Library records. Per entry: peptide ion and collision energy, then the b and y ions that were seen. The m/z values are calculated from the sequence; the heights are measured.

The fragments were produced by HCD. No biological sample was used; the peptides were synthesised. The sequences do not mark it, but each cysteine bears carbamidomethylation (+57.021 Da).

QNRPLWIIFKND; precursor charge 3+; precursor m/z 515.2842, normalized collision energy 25
134.045 149 "y(1)+"; 398.217 511 "b(6)++"; 454.759 414 "b(7)++"; 523.251 902 "y(4)+"; 609.347 276 "b(5)+";
636.335 1000 "y(5)+"; 749.419 539 "y(6)+"; 795.426 587 "b(6)+"; 908.510 282 "b(7)+"

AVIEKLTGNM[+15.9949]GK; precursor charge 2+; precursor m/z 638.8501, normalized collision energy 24
147.113 46 "y(1)+"; 171.113 197 "b(2)+"; 204.134 85 "y(2)+"; 284.197 200 "b(3)+"; 351.170 34 "y(3)+";
413.239 234 "b(4)+"; 432.734 157 "y(8)++"; 465.213 56 "y(4)+"; 497.255 245 "y(9)++"; 522.234 338 "y(5)+";
541.334 74 "b(5)+"; 553.797 1000 "y(10)++"; 603.332 98 "y(11)++"; 623.282 530 "y(6)+"; 654.419 312 "b(6)+";
736.366 569 "y(7)+"; 755.466 187 "b(7)+"; 812.488 46 "b(8)+"; 864.461 384 "y(8)+"; 993.503 398 "y(9)+";
1073.566 38 "b(10)+"; 1106.587 250 "y(10)+"

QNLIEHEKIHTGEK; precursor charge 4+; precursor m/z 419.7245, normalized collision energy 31
147.113 738 "y(1)+"; 217.616 69 "y(4)++"; 243.109 63 "b(2)+"; 276.155 147 "y(2)+"; 286.145 207 "y(5)++";
333.177 416 "y(3)+"; 342.687 116 "y(6)++"; 356.193 65 "b(3)+"; 360.193 551 "y(9)+++"; 403.207 485 "y(10)+++";
414.891 29 "b(10)+++"; 434.225 817 "y(4)+"; 440.902 593 "y(11)+++"; 471.256 200 "y(8)++"; 478.596 242 "y(12)+++";
510.595 141 "b(13)+++"; 539.786 1000 "y(9)++"; 571.283 474 "y(5)+"; 604.307 563 "y(10)++"; 660.849 406 "y(11)++";
684.367 362 "y(6)+"; 717.391 73 "y(12)++"; 812.462 179 "y(7)+"; 941.505 153 "y(8)+"; 1078.564 27 "y(9)+"

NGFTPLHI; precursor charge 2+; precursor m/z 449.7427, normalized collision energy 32
132.102 109 "y(1)+"; 172.072 352 "b(2)+"; 240.152 101 "y(4)++"; 269.161 1000 "y(2)+"; 290.676 44 "y(5)++";
319.140 199 "b(3)+"; 382.245 137 "y(3)+"; 420.188 24 "b(4)+"; 479.298 664 "y(4)+"; 580.345 416 "y(5)+";
727.414 45 "y(6)+"